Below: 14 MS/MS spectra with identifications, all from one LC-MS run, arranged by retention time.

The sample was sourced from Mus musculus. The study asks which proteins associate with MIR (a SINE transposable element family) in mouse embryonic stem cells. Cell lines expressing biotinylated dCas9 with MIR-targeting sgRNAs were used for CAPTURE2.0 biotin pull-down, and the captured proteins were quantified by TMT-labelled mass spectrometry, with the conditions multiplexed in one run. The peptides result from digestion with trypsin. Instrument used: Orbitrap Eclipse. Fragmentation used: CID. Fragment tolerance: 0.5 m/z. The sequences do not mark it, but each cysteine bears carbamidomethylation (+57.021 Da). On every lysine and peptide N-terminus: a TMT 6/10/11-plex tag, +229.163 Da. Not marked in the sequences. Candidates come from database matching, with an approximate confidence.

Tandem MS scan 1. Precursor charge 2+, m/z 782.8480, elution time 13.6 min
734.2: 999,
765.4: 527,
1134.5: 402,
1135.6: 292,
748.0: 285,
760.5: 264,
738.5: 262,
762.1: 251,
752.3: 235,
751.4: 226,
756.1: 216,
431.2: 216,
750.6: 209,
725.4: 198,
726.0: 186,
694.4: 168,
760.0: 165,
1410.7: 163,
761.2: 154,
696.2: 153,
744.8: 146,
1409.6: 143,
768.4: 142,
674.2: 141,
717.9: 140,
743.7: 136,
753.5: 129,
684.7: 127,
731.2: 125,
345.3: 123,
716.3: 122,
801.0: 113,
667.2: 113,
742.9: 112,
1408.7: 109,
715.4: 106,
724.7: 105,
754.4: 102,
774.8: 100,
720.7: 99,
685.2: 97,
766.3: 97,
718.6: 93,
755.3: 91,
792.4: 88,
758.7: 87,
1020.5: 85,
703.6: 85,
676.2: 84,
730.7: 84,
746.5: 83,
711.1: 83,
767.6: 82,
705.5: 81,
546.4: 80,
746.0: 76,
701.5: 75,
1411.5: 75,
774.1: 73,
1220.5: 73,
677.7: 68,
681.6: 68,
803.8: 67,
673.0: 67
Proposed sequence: DAEEESEDQAGR (prob. 90%)
Calculated monoisotopic mass: 1563.6852 Da
Peak assignments: b1 = 345.3, y4 = 431.2, y5 = 546.4, b4 = 674.2, y7 = 762.1, y9 = 1020.5, b8 = 1134.5, b8 M+1 = 1135.6, y11 = 1220.5

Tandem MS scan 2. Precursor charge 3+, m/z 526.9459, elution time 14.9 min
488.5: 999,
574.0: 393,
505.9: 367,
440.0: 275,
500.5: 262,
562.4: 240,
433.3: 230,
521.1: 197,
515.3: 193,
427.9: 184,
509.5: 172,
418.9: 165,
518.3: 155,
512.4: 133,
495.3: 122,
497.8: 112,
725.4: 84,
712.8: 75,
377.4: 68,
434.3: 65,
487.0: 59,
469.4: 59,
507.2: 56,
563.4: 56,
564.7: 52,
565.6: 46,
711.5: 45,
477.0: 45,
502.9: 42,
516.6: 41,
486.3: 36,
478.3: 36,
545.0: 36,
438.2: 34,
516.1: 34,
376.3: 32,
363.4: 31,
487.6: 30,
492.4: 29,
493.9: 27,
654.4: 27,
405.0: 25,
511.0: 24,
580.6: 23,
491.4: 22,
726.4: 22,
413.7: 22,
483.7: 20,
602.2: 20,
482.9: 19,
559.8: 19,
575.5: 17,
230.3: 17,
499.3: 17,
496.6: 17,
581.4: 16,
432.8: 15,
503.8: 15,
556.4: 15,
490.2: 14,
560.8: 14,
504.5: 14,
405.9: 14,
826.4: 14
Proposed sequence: AHSGGNTYEGK (prob. 99%)
Calculated monoisotopic mass: 1577.8204 Da
Peak assignments: y1 = 376.3, b6²⁺ = 377.4, y5²⁺ = 413.7, b7-H2O²⁺ = 418.9, b7²⁺ = 427.9, y2 = 433.3, y2 M+1 = 434.3, b2 = 438.2, b8-H2O²⁺ = 500.5, b8²⁺ = 509.5, precursor-H2O³⁺ = 521.1, y3 = 562.4, y3 M+1 = 563.4, b9²⁺ = 574.0, y4 = 725.4, y4 M+1 = 726.4

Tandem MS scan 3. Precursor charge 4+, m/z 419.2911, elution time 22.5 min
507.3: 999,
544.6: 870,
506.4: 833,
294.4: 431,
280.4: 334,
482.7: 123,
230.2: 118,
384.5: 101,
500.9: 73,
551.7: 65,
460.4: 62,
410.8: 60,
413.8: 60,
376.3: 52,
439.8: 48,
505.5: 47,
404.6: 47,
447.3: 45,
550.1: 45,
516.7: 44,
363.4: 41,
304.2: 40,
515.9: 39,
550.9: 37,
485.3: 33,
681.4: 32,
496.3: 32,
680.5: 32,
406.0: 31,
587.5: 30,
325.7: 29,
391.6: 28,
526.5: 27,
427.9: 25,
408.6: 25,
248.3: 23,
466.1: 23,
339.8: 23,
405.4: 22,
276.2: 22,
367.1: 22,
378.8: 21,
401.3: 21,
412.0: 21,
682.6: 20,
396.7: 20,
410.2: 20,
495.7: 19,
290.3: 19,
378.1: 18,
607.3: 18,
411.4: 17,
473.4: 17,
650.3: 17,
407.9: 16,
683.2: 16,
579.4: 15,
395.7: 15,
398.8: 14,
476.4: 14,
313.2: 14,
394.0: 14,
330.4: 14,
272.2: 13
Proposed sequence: KPAVSKK (prob. 98%)
Calculated monoisotopic mass: 1673.1375 Da
Peak assignments: b1²⁺ = 294.4, y1 = 376.3, y6²⁺ = 544.6, b1 = 587.5

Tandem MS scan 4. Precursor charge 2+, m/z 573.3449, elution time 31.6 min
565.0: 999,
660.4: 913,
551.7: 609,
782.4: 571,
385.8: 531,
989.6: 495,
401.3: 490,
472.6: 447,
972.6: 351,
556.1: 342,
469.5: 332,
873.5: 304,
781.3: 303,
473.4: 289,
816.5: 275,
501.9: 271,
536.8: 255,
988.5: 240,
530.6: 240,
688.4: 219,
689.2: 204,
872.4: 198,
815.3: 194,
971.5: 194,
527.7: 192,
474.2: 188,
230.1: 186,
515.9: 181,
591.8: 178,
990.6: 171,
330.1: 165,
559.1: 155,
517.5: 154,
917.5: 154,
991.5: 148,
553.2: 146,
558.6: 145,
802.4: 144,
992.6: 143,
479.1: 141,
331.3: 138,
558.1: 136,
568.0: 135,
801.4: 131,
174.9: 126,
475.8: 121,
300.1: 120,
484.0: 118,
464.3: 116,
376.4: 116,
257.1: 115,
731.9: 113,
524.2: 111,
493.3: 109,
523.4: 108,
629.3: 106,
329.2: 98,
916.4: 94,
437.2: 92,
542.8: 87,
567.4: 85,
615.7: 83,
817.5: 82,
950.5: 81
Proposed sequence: TSVGNIAVR (prob. 98%)
Calculated monoisotopic mass: 1144.6767 Da
Peak assignments: y1 = 174.9, y2-NH3 = 257.1, y6 = 629.3, b5 = 688.4, b6 = 801.4, y8 = 815.3, b7 = 872.4, b8 = 971.5

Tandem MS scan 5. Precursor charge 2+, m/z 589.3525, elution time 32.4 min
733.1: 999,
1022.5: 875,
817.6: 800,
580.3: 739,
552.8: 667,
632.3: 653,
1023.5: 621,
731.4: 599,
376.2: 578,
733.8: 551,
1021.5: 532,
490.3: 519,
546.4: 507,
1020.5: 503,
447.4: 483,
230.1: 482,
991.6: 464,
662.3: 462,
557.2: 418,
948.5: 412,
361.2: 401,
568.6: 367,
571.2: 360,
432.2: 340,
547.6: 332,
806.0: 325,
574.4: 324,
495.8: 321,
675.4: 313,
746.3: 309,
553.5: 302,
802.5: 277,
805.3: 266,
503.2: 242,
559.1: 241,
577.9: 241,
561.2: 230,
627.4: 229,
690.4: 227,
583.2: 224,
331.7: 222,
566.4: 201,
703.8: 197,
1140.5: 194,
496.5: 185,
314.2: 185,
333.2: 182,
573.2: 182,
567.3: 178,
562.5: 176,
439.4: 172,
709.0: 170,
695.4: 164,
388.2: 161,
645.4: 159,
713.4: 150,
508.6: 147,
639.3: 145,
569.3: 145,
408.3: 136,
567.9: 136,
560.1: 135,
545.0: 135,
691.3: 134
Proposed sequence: MAAEVAK (prob. 99%)
Calculated monoisotopic mass: 1176.6942 Da
Peak assignments: a1 = 333.2, b1 = 361.2, y1 = 376.2, b2 = 432.2, y2 = 447.4, b3 = 503.2, y3 = 546.4, precursor-H2O²⁺ = 580.3, b4 = 632.3, y4 = 675.4, b5-H2O = 713.4, b5 = 731.4, y5 = 746.3, b6 = 802.5, y6 = 817.6

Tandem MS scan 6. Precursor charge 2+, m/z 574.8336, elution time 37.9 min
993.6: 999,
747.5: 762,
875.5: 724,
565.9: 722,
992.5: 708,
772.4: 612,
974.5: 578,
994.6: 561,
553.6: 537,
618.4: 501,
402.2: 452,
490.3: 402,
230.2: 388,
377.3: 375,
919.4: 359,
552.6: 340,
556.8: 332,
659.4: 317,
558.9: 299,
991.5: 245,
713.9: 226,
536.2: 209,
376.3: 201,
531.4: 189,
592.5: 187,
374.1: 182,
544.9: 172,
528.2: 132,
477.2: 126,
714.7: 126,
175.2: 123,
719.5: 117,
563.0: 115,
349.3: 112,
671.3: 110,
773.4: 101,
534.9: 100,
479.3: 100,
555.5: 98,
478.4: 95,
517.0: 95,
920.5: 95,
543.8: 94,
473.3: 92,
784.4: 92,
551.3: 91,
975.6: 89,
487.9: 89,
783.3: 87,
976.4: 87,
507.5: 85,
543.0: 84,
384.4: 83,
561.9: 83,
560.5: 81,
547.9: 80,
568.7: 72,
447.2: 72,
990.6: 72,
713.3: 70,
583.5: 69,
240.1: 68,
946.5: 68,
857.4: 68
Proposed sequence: FIQEQVR (prob. 99%)
Calculated monoisotopic mass: 1147.6552 Da
Peak assignments: y1 = 175.2, a1 = 349.3, b1 = 377.3, y3 = 402.2, b2 = 490.3, y4 = 531.4, precursor-H2O²⁺ = 565.9, b3 = 618.4, y5 = 659.4, a4 = 719.5, b4 = 747.5, y6 = 772.4, y6 M+1 = 773.4, b5-H2O = 857.4, b5 = 875.5, a6 = 946.5, b6 = 974.5, b6 M+1 = 975.6

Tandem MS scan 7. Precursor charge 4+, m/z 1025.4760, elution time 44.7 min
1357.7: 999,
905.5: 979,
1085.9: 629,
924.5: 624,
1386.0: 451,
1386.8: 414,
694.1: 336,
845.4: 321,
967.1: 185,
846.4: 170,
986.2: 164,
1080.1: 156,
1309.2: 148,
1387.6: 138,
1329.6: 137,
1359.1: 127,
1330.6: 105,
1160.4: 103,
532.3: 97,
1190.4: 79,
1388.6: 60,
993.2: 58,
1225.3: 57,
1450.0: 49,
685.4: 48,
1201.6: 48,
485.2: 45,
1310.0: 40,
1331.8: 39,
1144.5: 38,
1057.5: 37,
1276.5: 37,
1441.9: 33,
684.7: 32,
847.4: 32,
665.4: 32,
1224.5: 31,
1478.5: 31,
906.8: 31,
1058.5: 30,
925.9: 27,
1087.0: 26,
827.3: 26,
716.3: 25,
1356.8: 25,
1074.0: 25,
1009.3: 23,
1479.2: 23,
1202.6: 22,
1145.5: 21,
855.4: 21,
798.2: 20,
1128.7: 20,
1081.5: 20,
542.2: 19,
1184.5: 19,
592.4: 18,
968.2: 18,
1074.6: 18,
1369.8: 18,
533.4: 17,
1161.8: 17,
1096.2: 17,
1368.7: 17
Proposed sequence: NSTPSEPDSGQGPPAEEEEGEEEAAKEEAEAQGVR (prob. 90%)
Calculated monoisotopic mass: 4097.8827 Da
Peak assignments: b3 = 532.3, b3 M+1 = 533.4, b12²⁺ = 694.1, b5 = 716.3, b6 = 845.4, b6 M+1 = 846.4, y23³⁺ = 905.5, y24³⁺ or b7-H2O = 924.5, y26³⁺ = 986.2, b8 = 1057.5, b8 M+1 = 1058.5, y29³⁺ = 1085.9, b9 = 1144.5, b9 M+1 = 1145.5, y19²⁺ = 1160.4, b10 = 1201.6, b10 M+1 = 1202.6, y20²⁺ = 1224.5, b11 = 1329.6, b11 M+1 = 1330.6, y24²⁺ = 1386.0

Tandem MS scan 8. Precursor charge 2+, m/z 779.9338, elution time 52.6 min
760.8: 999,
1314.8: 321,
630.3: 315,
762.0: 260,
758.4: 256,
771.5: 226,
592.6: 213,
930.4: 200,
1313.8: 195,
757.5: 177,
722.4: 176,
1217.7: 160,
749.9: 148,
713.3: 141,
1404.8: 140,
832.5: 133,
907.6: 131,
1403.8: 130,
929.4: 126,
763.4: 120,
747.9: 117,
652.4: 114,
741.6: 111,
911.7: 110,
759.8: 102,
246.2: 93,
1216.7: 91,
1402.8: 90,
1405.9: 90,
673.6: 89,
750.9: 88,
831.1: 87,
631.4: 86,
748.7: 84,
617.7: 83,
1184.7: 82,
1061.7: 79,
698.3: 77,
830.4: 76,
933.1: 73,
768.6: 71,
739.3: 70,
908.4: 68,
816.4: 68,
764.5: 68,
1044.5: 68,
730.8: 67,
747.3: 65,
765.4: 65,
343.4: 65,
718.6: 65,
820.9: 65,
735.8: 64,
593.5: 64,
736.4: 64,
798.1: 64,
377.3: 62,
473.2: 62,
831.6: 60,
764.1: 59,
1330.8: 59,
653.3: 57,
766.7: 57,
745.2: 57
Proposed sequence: LTADLSPGTIDAR (prob. 90%)
Calculated monoisotopic mass: 1557.8565 Da
Peak assignments: y2 = 246.2, b1 = 343.4, b4 = 630.3, b4 M+1 = 631.4, y8 = 816.4, b6 = 830.4, y9 = 929.4, y10 = 1044.5, y12 = 1216.7, b11 = 1313.8

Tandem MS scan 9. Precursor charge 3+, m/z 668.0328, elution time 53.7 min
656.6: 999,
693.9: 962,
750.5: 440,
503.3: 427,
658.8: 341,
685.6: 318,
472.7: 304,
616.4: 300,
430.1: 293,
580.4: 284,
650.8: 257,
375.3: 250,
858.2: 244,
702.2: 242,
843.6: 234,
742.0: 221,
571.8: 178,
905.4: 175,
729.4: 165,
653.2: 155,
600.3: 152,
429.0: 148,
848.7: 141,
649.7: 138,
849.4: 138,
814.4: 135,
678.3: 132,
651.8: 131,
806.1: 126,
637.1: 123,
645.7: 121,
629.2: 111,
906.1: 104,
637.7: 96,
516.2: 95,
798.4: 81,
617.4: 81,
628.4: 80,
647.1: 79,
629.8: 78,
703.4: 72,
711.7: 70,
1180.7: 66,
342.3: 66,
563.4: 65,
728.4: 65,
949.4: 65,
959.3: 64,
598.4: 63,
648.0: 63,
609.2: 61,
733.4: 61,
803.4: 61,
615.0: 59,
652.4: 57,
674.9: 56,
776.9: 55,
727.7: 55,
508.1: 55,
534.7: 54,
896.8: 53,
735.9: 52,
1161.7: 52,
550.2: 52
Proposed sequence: SNASLTNNQNLIQSLR (prob. 99%)
Calculated monoisotopic mass: 2001.0806 Da
Peak assignments: y3 = 375.3, y4 = 503.3, b8²⁺ = 516.2, b9²⁺ = 580.4, y5-H2O = 598.4, y10²⁺ = 600.3, y5 = 616.4, y5 M+1 = 617.4, b10-H2O²⁺ = 628.4, b10²⁺ = 637.7, y11²⁺ = 650.8, b11²⁺ = 693.9, y6 = 729.4, b12²⁺ = 750.5, b6 = 803.4, b13²⁺ = 814.4, y7 = 843.6, b14²⁺ = 858.2

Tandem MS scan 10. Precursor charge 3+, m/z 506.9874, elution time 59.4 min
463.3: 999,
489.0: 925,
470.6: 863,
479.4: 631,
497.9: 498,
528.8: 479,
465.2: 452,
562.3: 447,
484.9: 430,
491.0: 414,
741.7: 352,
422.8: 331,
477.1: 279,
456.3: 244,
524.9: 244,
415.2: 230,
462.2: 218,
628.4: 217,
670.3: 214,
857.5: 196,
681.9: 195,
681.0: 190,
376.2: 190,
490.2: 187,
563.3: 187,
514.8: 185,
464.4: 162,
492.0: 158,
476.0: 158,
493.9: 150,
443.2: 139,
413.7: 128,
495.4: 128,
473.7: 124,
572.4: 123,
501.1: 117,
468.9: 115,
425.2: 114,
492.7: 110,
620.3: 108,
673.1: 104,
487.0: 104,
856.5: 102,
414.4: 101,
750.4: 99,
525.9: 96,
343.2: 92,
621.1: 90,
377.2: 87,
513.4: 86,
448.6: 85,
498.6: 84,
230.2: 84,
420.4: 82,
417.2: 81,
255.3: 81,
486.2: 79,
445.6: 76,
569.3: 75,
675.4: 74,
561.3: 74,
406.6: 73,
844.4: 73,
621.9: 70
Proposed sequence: LLLSTSLDAK (prob. 85%)
Calculated monoisotopic mass: 1517.9434 Da
Peak assignments: b1 = 343.2, y1 = 376.2, b6²⁺ = 422.8, b2 = 456.3, b7-H2O²⁺ = 470.6, y7²⁺ = 476.0, b7²⁺ = 479.4, precursor-H2O³⁺ = 501.1, y3 = 562.3, y3 M+1 = 563.3, b3 = 569.3, b9²⁺ = 572.4, y4 = 675.4, b6 = 844.4

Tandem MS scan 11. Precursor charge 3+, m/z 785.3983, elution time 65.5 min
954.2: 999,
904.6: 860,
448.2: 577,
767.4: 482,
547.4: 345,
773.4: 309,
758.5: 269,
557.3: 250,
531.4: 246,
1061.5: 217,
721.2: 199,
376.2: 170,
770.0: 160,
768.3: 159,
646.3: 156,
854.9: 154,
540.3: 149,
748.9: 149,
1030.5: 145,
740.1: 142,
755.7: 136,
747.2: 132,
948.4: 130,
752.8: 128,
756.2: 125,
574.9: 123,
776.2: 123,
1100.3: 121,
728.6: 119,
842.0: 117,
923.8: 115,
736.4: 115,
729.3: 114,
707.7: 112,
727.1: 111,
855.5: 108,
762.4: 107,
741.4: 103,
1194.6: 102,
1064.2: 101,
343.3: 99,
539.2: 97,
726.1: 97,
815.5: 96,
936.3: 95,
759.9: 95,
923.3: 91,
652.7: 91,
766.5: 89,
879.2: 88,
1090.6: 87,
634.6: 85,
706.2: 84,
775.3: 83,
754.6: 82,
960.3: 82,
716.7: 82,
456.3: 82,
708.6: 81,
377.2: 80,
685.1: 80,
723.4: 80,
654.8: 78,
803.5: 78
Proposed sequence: FQATEAALSSSQEEVVCLR (prob. 90%)
Calculated monoisotopic mass: 2353.1787 Da
Peak assignments: y3 = 448.2, y4 = 547.4, b9²⁺ = 574.9, y5 = 646.3, b12²⁺ = 726.1, y6 or y14²⁺ = 775.3, b14²⁺ = 854.9, b15²⁺ = 904.6, b7 = 948.4, b16²⁺ = 954.2, b8 = 1061.5, b18²⁺ = 1090.6

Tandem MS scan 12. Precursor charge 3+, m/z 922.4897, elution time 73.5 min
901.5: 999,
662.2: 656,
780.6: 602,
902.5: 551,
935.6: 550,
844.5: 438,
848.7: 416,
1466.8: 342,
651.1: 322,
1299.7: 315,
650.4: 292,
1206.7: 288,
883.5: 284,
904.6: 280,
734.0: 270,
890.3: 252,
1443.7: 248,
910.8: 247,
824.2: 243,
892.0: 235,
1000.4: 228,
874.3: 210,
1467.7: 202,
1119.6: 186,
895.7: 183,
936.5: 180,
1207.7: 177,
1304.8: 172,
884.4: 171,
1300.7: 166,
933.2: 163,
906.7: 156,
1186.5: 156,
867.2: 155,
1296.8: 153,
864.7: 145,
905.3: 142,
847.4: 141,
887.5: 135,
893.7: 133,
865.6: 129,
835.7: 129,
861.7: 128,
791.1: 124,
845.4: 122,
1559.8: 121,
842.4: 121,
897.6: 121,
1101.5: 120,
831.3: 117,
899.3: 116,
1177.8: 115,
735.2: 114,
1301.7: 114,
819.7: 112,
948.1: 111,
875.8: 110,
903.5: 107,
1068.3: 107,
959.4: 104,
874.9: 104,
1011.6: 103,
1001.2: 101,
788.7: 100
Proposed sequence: LASFSLSPSSPYPTTVGPVESSGLR (prob. 90%)
Calculated monoisotopic mass: 2764.4486 Da
Peak assignments: y13²⁺ = 650.4, b12²⁺ = 734.0, y15²⁺ = 780.6, y16²⁺ or b14-H2O²⁺ = 824.2, y8 = 844.5, y8 M+1 = 845.4, b6 = 848.7, b15²⁺ or y9-H2O = 883.5, y9 = 901.5, y9 M+1 = 902.5, b16²⁺ = 933.2, b7 = 935.6, b7 M+1 = 936.5, y10 = 1000.4, y11 = 1101.5, b9 = 1119.6, b10 = 1206.7, b10 M+1 = 1207.7, y13 = 1299.7, y13 M+1 = 1300.7, b12 = 1466.8, b12 M+1 = 1467.7, y15 = 1559.8

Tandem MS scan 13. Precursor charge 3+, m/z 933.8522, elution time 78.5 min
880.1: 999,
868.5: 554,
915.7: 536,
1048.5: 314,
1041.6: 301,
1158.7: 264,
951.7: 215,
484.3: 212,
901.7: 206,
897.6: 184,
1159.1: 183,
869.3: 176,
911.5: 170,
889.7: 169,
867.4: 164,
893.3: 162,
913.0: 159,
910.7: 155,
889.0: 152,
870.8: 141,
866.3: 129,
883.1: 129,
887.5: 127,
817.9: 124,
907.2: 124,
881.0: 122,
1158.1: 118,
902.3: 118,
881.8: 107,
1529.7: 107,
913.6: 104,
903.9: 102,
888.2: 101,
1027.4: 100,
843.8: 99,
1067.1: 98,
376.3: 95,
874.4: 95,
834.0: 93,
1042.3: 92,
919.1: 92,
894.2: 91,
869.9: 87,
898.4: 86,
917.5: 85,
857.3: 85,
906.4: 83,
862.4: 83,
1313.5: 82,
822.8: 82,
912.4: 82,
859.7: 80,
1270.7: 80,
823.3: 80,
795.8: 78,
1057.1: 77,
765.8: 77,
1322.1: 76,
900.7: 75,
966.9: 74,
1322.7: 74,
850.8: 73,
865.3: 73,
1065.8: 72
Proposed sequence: TINEILKPYIDPEESDPVIR (prob. 90%)
Calculated monoisotopic mass: 2798.5472 Da
Peak assignments: y4 = 484.3, b10²⁺ = 822.8, b11²⁺ = 880.1, b6 = 913.6, y9 = 1041.6, y16²⁺ = 1057.1, b16²⁺ = 1158.7, b7 = 1270.7, b19²⁺ = 1313.5, y13 = 1529.7

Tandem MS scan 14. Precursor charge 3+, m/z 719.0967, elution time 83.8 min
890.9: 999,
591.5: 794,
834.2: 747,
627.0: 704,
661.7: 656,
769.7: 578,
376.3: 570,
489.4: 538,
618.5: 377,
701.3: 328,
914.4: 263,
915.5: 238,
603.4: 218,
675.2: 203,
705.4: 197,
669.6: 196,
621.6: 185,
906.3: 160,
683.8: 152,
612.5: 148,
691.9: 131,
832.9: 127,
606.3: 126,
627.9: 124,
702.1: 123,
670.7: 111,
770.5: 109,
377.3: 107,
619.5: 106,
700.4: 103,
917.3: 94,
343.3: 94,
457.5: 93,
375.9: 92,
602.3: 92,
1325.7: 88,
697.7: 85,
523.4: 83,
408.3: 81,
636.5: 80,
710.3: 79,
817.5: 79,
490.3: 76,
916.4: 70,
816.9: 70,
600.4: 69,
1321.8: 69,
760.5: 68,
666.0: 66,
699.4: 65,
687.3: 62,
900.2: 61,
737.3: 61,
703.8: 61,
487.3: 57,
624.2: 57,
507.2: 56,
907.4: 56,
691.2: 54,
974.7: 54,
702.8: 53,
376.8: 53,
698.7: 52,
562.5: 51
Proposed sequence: LPPYDVPGIASVVELK (prob. 99%)
Calculated monoisotopic mass: 2154.2706 Da
Peak assignments: b1 = 343.3, y1 = 376.3, y2 = 489.4, y2 M+1 = 490.3, b9²⁺ = 591.5, y3-H2O = 600.4, y10-H2O²⁺ = 612.5, y3 = 618.5, y3 M+1 = 619.5, y10²⁺ = 621.6, b10²⁺ = 627.0, b11-H2O²⁺ = 661.7, y4-H2O = 699.4, b4 = 700.4, b13-H2O²⁺ = 760.5, b13²⁺ = 769.7, b14²⁺ = 834.2, b15²⁺ = 890.9, b6 = 914.4, y7 = 974.7, b11-H2O = 1321.8